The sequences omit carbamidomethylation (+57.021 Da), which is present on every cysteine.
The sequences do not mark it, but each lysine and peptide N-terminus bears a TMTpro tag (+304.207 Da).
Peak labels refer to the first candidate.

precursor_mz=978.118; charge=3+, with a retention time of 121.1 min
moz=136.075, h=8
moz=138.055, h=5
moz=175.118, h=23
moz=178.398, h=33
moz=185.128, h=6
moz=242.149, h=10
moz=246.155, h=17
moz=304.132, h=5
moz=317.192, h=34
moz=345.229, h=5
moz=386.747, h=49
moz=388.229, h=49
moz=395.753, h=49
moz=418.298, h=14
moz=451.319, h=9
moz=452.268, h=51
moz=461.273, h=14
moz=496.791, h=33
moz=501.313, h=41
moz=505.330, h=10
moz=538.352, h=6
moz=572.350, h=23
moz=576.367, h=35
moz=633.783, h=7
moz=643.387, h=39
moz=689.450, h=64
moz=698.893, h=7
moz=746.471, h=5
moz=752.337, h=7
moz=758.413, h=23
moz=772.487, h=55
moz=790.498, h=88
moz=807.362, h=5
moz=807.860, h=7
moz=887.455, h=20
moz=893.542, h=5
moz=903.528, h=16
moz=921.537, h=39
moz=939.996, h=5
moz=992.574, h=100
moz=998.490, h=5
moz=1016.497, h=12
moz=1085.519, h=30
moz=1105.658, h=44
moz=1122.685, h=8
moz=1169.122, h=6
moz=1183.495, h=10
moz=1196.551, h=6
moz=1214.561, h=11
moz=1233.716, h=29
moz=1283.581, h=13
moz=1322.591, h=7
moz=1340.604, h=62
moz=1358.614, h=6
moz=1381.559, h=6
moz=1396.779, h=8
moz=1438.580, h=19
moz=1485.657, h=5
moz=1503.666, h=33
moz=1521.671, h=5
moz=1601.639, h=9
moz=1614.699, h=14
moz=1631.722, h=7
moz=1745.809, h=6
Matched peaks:
y_1 +R: 175.118
y_2 +A: 246.155
y_3 +A: 317.192
y_4 +A: 388.229
y_5 +L: 501.313
y_6 +A: 572.350
y_7 +A: 643.387
y_8 +D: 758.413
y_9 +E: 887.455
y_10 +E: 1016.497
y_11 +S[+79.9663]: 1183.495
b_1 +L: 418.298
b_2 +S: 505.330
b_3 +A: 576.367
b_4 +I: 689.450
b_5 +T: 790.498
b_6 +M: 921.537
b_7 +A: 992.574
b_8 +L: 1105.658
b_9 +Q: 1233.716
b_10 +Y: 1396.779
y_10-H2O: 998.490
y_11-H3PO4: 1085.519
y_12-H3PO4: 1214.561
y_13-H3PO4: 1381.559
y_14-H3PO4: 1438.580
y_15-H3PO4: 1601.639
b_5-H2O: 772.487
b_6-H2O: 903.528
a_6: 893.542
int. AI: 185.128
int. LQ: 242.149
int. TMA: 304.132
imm Y: 136.075
Rank 1: LSAITMALQYGS[+79.9663]ES[+79.9663]EEDAALAAAR
P(correct): 99%
Modifications: phosphorylation on S12 and phosphorylation on S14 | Calculated monoisotopic mass: 2931.3299 Da | Cleavages seen: 21 of 23 | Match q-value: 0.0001 | Protein match: Protein polybromo-1 (PBRM1, Q86U86) | Protein positions: 342-365 | Taxon: Homo sapiens | Precursor neutral mass: 2931.332 Da

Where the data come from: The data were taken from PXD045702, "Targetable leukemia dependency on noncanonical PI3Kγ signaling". Sample origin: Homo sapiens. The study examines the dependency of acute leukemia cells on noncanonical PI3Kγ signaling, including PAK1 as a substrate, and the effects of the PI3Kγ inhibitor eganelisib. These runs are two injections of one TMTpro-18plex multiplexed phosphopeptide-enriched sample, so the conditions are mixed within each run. Sample conditions: extract: phosphopeptide enrichment (Fe-NTA). Peptides were produced with trypsin as the protease. MS instrument: Orbitrap Fusion Lumos | fragmentation: HCD.